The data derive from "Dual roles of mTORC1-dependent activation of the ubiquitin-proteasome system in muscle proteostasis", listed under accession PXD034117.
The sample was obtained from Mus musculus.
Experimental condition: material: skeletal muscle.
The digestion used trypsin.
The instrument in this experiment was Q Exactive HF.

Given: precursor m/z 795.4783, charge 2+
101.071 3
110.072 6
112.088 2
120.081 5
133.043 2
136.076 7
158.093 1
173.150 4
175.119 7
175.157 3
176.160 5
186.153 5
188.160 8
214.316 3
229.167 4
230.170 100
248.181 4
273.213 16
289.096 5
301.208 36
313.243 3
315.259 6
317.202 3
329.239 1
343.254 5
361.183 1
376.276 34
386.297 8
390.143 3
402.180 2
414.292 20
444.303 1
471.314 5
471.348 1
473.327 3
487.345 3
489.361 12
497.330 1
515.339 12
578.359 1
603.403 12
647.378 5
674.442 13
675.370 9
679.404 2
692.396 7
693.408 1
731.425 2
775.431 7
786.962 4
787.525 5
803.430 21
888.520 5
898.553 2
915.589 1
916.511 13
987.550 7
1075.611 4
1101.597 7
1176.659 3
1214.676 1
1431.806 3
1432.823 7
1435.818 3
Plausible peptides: {"[TMT6plex]-ALTC[Carbamidomethyl]QLANLK[TMT6plex]": "confident, 99%"}
Modifications: a TMT 6/10/11-plex tag on the N-terminus, carbamidomethylation on C4 and a TMT 6/10/11-plex tag on K10; Chemical formula: C64[13C]8H126N16[15N]2O19S; Monoisotopic mass: 1588.9376 Da; Explained intensity: 76%; Cleavages seen: 9 of 9; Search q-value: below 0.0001; Neutral mass: 1588.942 Da
Explained peaks:
376.28 → y1
489.36 → y2
603.40 → y3
674.44 → y4
787.53 → y5
915.59 → y6
1075.61 → y7
1176.66 → y8
301.21 → b1
414.29 → b2
515.34 → b3
675.37 → b4
803.43 → b5
916.51 → b6
987.55 → b7
1101.60 → b8
1214.68 → b9
471.35 → y2-H2O
898.55 → y6-NH3
497.33 → b3-H2O
273.21 → a1
386.30 → a2
487.35 → a3
647.38 → a4
775.43 → a5
888.52 → a6
786.96 → parent-NH3++
289.10 → int C[Carbamidomethyl]Q
390.14 → int TC[Carbamidomethyl]Q
402.18 → int C[Carbamidomethyl]QL
101.07 → immonium Q
133.04 → immonium C(cam)
230.17 → cleaved tag